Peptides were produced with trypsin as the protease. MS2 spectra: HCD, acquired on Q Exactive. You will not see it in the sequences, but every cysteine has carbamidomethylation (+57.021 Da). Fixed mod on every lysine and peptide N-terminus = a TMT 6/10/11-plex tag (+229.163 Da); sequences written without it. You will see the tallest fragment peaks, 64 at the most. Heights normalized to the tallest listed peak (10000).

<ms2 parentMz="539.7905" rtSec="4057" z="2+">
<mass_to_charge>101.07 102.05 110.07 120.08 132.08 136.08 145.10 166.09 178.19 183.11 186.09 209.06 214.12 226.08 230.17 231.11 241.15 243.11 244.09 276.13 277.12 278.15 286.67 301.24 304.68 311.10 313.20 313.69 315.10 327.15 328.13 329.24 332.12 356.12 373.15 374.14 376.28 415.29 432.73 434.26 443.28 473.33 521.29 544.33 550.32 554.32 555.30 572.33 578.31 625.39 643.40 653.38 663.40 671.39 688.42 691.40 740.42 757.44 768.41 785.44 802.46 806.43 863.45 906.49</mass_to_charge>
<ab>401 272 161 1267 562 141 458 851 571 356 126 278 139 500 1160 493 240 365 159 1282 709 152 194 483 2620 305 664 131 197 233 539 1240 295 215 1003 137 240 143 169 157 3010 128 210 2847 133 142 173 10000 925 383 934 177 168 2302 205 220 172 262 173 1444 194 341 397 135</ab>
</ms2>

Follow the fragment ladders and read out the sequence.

At charge 2+, a precursor m/z of 539.7905 gives a neutral mass of 1077.566 Da.

b ions in order from the N-terminus, measured from a proton (1.007):
b1 329.24: +328.23 = V with the terminal +229.16
b2 443.28: +114.04 = N
b3 572.33: +129.05 = E
b4 671.39: +99.06 = V
b5 785.44: +114.05 = N
MH+ less water exceeds the last b ion by 275.12, corresponding to a gap that may be F + Q (this step gives no order)

These singly charged ions give only part of the sequence: VNEVN{275.12}.

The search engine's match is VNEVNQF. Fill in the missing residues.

275.12 = QF (calculated 275.127)
Whole peptide: calculated 1077.566 Da, measured 1077.566.

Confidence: 99%
Explained peaks:
166.09  y1 +F
329.24  b1 +V
443.28  b2 +N
572.33  b3 +E
671.39  b4 +V
785.44  b5 +N
276.13  y2-18
277.12  y2-17
554.32  b3-18
555.30  b3-17
653.38  b4-18
768.41  b5-17
301.24  a1
415.29  a2
544.33  a3
643.40  a4
757.44  a5
214.12  int VN
226.08  int NE-18
243.11  int NQ
244.09  int NE
101.07  imm Q
102.05  imm E
120.08  imm F
230.17  cleaved tag